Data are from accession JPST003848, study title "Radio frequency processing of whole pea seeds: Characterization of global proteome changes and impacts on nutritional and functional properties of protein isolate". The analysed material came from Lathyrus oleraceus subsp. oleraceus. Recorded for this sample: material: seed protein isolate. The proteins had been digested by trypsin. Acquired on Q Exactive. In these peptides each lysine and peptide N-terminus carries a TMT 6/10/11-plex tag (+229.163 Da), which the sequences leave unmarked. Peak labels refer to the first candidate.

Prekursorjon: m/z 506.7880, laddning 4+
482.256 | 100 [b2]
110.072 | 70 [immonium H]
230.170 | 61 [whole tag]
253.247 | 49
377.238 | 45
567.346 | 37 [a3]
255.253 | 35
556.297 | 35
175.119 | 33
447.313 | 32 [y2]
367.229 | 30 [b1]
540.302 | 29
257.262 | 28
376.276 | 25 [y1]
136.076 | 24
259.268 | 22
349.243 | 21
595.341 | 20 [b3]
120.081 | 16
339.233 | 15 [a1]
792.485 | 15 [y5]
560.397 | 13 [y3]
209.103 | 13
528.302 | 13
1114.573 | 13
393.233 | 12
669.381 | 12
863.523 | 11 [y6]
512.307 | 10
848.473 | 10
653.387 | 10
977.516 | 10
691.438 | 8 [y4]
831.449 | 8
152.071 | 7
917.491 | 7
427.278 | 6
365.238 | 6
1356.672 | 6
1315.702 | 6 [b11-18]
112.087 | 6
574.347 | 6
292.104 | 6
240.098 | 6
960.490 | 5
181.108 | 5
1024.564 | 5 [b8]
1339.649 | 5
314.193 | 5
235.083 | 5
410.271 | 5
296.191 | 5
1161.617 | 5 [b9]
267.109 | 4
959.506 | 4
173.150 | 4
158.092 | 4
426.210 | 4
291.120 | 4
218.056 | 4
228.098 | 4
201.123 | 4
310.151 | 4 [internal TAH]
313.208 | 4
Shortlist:
1. HDILGSTAHATMLAK	confident
Modified residues: only the fixed ones; Formula: C83[13C]8H152N22[15N]2O25S; Matched intensity: 44%; Cleavages seen: 10 of 14; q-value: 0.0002; From protein: argininosuccinate lyase (KIW84_051596, A0A9D5AG87); Protein positions: 107-121; Precursor neutral mass: 2023.123 Da; Residues the ladder does not order: L4-A8